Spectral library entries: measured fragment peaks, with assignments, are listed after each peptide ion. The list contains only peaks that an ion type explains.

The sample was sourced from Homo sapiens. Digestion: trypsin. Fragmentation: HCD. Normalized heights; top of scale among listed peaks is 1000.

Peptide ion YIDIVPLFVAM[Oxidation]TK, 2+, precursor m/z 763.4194
mz[922.507] = 1000 y8;
mz[392.181] = 905 b3;
mz[249.160] = 614 a2;
mz[858.508] = 547 y8-CH4SO;
mz[136.076] = 384 immonium Y;
mz[277.155] = 287 b2;
mz[477.271] = 285 a4;
mz[505.266] = 233 b4;
mz[1021.575] = 224 y9;
mz[1249.687] = 183 y11;
mz[328.187] = 172 int. DIV;
mz[466.233] = 140 y4;
mz[229.118] = 117 int. ID;
mz[957.575] = 113 y9-CH4SO;
mz[1185.690] = 104 y11-CH4SO;
mz[201.124] = 90 int. ID-CO;
mz[565.303] = 84 y5;
mz[712.367] = 84 y6;
mz[342.202] = 81 int. IDI;
mz[358.214] = 65 int. PLF;
mz[395.195] = 62 y3;
mz[441.273] = 58 int. IDIV;
mz[402.235] = 58 y4-CH4SO;
mz[528.314] = 53 int. PLFVA;
mz[576.342] = 50 a5;
mz[604.333] = 46 b5;
mz[457.283] = 45 int. VPLF;
mz[211.144] = 43 int. PL;
mz[904.496] = 38 y8-H2O;
mz[1134.667] = 37 y10;
mz[331.200] = 37 y3-CH4SO;
mz[648.373] = 36 y6-CH4SO;
mz[559.316] = 33 y10-NH3^2;
mz[501.304] = 32 y5-CH4SO;
mz[675.354] = 32 int. PLFVAM[Oxidation];
mz[461.759] = 28 y8^2;
mz[183.149] = 27 int. PL-CO;
mz[825.451] = 25 y7;
mz[1070.660] = 24 y10-CH4SO;
mz[185.165] = 11 int. IV-CO;
mz[213.158] = 11 int. IV
Assignment confidence: 0.99